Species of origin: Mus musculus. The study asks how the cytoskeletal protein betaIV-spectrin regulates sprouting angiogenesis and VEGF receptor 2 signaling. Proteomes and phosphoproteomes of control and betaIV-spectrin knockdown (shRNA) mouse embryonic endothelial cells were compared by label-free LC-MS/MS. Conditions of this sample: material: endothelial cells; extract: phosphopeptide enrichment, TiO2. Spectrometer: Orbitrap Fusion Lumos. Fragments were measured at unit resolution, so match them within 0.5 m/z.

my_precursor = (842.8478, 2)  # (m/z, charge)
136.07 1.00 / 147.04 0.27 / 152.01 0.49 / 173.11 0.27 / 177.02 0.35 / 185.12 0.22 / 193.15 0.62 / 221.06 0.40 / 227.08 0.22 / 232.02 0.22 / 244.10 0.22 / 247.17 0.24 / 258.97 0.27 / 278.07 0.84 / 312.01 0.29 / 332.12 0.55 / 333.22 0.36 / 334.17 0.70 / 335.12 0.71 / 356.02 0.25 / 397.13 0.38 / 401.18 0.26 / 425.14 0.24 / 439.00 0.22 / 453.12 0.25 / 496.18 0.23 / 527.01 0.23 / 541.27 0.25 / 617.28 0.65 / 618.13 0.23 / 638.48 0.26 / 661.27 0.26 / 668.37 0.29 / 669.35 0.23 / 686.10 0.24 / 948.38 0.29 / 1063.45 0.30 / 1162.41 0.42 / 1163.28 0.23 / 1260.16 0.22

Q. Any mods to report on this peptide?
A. Yes, the peptide bears phosphorylation on S9.

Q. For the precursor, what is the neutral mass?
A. 1683.681 Da, found by subtracting 1.00728 from the m/z and multiplying the difference by 2.

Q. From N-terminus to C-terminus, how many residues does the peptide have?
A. Residue count: 15.

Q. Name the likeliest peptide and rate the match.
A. {"GYGFVDFDS(ph)PSSAQK": "fairly confident"}

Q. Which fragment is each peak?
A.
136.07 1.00 [Imm-Y] / 147.04 0.27 [y1] / 152.01 0.49 [none] / 173.11 0.27 [none] / 177.02 0.35 [none] / 185.12 0.22 [none] / 193.15 0.62 [a2] / 221.06 0.40 [b2] / 227.08 0.22 [none] / 232.02 0.22 [none] / 244.10 0.22 [none] / 247.17 0.24 [none] / 258.97 0.27 [none] / 278.07 0.84 [b3] / 312.01 0.29 [none] / 332.12 0.55 [none] / 333.22 0.36 [none] / 334.17 0.70 [none] / 335.12 0.71 [none] / 356.02 0.25 [none] / 397.13 0.38 [a4] / 401.18 0.26 [y8-H3PO4++] / 425.14 0.24 [b4] / 439.00 0.22 [none] / 453.12 0.25 [none] / 496.18 0.23 [a5] / 527.01 0.23 [none] / 541.27 0.25 [none] / 617.28 0.65 [y6] / 618.13 0.23 [y6 iso1] / 638.48 0.26 [none] / 661.27 0.26 [none] / 668.37 0.29 [none] / 669.35 0.23 [none] / 686.10 0.24 [none] / 948.38 0.29 [y9-H3PO4] / 1063.45 0.30 [y10-H3PO4] / 1162.41 0.42 [y11-H3PO4] / 1163.28 0.23 [y11-H3PO4 iso1] / 1260.16 0.22 [none]

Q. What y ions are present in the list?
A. y1 and y6.

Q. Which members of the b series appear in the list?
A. b2, b3 and b4.